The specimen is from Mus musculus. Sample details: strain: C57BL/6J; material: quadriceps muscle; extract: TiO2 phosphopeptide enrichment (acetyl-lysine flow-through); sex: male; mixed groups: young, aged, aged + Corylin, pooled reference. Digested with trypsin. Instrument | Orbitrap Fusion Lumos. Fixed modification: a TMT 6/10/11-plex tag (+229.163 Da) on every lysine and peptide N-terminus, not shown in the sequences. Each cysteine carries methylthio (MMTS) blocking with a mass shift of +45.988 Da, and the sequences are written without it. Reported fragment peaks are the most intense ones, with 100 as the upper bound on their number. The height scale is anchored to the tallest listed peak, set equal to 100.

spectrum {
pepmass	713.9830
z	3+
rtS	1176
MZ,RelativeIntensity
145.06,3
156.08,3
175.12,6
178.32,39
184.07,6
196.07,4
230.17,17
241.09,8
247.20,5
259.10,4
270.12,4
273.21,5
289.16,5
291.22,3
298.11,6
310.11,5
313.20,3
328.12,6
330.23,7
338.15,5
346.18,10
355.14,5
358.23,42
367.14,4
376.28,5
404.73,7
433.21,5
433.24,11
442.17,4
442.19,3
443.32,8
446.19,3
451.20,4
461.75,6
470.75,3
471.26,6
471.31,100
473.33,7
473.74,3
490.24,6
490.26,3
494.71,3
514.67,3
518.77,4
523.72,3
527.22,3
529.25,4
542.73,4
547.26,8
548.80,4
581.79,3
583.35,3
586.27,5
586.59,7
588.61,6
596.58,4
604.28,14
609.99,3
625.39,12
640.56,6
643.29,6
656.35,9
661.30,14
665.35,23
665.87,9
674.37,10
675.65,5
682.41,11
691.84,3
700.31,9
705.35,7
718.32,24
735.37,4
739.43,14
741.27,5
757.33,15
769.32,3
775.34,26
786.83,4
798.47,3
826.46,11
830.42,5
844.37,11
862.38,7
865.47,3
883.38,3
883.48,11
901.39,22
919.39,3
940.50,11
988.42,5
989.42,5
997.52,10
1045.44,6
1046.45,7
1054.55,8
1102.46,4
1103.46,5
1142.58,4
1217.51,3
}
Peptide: QIPGGGSGGGGSGS[Phospho]GGGGGGSGGGR (prob. 60%); or QIPGGGSGGGGS[Phospho]GSGGGGGGSGGGR (prob. 40%)
Positional isomers that this scan does not fully resolve.
From protein: Signal recognition particle subunit SRP68 (Srp68, Q8BMA6)
Position in protein: 6-30
Species: Mus musculus
Peak identities, taking the likeliest candidate: 175.12 -> y1; 289.16 -> y3; 346.18 -> y4; 433.21 -> y5; 490.24 -> y6; 547.26 -> y7; 604.28 -> y8; 661.30 -> y9; 718.32 -> y10; 775.34 -> y11; 358.23 -> b1; 471.31 -> b2; 625.39 -> b4; 682.41 -> b5; 739.43 -> b6; 826.46 -> b7; 883.48 -> b8; 940.50 -> b9; 997.52 -> b10; 1054.55 -> b11; 529.25 -> y7-H2O; 586.27 -> y8-H2O; 643.29 -> y9-H2O; 700.31 -> y10-H2O; 757.33 -> y11-H2O; 844.37 -> y12-H3PO4; 901.39 -> y13-H3PO4; 451.20 -> y13-H3PO4++; 988.42 -> y14-H3PO4; 494.71 -> y14-H3PO4++; 1045.44 -> y15-H3PO4; 1102.46 -> y16-H3PO4; 865.47 -> b8-H2O; 330.23 -> a1; 443.32 -> a2; 798.47 -> a7; 145.06 -> GS internal; 259.10 -> GGGS internal; 230.17 -> tag ion; 989.42 -> y14-H3PO4 isotope; 1046.45 -> y15-H3PO4 isotope; 1103.46 -> y16-H3PO4 isotope